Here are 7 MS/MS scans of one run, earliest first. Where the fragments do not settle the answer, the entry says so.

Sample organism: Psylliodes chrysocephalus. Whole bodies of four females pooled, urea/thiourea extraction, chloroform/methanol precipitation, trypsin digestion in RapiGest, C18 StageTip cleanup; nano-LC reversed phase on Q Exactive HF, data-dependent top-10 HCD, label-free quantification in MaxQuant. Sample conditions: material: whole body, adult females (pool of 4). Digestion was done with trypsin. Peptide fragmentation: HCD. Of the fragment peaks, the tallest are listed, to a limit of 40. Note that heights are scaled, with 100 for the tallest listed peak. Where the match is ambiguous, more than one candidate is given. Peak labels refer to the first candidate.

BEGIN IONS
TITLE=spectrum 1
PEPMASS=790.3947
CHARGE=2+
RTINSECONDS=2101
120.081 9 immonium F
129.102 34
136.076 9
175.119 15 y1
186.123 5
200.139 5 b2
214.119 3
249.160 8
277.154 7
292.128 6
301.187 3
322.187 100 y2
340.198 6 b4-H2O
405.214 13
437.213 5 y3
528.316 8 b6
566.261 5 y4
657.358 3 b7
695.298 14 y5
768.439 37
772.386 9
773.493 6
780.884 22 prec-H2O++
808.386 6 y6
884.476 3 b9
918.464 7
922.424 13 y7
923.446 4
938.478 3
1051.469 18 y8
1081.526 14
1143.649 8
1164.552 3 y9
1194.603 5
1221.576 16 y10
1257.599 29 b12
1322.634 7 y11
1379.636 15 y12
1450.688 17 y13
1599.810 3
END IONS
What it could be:
1. KAGTGIENIEEDFR with an M+1 precursor 99%

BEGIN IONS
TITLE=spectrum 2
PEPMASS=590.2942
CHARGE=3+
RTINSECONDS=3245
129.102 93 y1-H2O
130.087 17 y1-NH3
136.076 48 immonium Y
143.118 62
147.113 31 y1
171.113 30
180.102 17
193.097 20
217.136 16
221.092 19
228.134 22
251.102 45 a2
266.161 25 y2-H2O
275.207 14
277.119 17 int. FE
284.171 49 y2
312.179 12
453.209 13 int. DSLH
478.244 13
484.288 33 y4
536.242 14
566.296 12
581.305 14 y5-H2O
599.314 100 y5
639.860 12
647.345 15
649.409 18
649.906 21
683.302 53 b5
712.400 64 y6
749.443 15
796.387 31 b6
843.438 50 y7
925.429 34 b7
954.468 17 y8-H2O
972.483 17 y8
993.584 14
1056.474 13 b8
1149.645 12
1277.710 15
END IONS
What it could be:
1. DYKFEIEMIDSLHK with an M+1 precursor 99%

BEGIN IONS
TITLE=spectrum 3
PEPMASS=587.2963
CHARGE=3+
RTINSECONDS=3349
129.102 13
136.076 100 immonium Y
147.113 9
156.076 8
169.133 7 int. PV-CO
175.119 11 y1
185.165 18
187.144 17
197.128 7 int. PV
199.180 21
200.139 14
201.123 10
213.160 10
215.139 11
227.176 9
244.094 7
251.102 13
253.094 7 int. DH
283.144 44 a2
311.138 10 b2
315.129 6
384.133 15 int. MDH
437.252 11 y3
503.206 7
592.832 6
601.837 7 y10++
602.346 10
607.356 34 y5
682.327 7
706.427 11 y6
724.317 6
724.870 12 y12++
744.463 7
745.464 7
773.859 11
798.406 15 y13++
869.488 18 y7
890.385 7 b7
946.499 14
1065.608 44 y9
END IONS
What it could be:
1. YFMDHPVYVGLYVR with an M+1 precursor 99%

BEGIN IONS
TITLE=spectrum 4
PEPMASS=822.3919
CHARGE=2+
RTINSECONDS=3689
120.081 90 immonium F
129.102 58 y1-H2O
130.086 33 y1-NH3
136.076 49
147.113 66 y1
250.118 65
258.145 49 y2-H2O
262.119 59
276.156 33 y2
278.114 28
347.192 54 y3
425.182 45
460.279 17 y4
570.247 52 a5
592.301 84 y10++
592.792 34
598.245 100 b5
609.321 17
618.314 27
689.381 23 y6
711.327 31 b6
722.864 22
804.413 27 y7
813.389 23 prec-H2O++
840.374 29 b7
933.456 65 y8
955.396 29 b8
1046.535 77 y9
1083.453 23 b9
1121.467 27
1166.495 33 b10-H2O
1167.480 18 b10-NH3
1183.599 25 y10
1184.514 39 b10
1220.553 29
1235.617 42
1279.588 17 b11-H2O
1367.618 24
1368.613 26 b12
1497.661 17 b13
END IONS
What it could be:
1. C[Pyro-carbamidomethyl]GFLHLEDQTLAEK 70%
2. other 30%

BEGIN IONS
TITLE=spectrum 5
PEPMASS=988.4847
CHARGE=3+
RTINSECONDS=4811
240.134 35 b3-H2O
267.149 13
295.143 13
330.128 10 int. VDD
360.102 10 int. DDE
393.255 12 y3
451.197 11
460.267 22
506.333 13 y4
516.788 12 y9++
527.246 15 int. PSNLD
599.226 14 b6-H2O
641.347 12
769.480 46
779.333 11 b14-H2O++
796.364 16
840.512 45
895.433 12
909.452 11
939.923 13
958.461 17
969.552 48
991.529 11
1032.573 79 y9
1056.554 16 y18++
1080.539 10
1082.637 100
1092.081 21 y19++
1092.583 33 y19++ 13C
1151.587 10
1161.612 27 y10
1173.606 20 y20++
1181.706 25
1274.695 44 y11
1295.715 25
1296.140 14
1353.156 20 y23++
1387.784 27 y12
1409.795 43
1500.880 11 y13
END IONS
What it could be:
1. GTVDDEYAMVDEHLILEPSNLDLFVK with an M+1 precursor 90%

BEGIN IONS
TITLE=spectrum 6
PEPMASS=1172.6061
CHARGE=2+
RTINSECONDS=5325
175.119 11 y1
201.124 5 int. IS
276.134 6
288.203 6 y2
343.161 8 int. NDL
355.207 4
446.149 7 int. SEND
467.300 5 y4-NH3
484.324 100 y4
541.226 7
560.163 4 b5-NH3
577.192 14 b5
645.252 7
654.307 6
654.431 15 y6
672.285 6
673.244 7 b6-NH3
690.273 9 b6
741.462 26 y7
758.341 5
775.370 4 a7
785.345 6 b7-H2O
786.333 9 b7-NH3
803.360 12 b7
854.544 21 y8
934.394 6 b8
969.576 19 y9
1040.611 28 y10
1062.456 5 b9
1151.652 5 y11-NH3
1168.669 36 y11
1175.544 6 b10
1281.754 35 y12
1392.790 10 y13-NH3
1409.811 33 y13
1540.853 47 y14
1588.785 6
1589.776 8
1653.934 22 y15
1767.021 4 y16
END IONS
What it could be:
1. MSENDLLMQLQADISGIPVIR with an M+1 precursor 99%

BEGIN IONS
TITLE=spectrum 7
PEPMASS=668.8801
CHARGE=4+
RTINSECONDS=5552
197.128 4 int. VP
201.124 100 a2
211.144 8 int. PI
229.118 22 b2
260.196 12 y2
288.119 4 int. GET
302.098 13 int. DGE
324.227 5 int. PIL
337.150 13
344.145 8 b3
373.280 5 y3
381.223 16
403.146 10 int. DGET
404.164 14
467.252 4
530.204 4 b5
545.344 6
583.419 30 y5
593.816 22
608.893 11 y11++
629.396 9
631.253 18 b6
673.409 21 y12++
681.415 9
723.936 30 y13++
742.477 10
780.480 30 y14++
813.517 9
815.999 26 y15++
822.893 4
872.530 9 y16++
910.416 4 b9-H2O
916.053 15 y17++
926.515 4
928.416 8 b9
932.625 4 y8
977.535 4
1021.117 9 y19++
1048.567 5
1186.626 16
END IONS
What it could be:
1. DIDGETPISLALTEGLNHLVPILIK with an M+1 precursor 99%